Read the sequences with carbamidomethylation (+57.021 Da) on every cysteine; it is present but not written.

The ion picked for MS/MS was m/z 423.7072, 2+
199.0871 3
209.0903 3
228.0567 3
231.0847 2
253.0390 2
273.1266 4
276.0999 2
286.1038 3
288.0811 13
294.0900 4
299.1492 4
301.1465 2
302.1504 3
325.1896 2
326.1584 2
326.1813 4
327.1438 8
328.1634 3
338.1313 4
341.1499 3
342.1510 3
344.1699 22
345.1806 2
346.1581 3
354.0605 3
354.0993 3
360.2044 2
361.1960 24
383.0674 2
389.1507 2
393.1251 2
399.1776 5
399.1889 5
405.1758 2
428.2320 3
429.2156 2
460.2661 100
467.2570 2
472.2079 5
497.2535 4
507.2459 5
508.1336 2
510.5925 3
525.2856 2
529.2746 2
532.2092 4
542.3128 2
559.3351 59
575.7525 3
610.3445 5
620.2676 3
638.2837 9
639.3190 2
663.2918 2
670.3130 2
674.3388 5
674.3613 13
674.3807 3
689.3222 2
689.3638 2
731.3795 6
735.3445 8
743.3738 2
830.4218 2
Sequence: DGDVVWR
Confidence in the match: confident, 99%
Mods: none
Molecular formula: C37H55N11O12
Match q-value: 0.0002
Protein match: SURF1-like protein (surF1, A0A0H3CD96)
Residues: 96-102
Protein's organism: Caulobacter vibrioides
Order not shown by the fragments: W6-R7
Fragment assignments:
ion	m/z
y2 +WR	361.1960
y3 +V	460.2661
y4 +V	559.3351
y5 +D	674.3613
y6 +G	731.3795
b3 +DGD	288.0811
y2-17	344.1699
y4-17	542.3128

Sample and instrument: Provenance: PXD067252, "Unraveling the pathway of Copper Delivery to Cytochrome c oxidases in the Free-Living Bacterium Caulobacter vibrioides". Sample from Caulobacter vibrioides NA1000. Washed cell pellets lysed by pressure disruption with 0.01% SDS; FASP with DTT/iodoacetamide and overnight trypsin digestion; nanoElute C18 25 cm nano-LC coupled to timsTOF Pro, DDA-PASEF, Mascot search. Digestion of the proteins employed trypsin. Spectra were acquired on timsTOF Pro.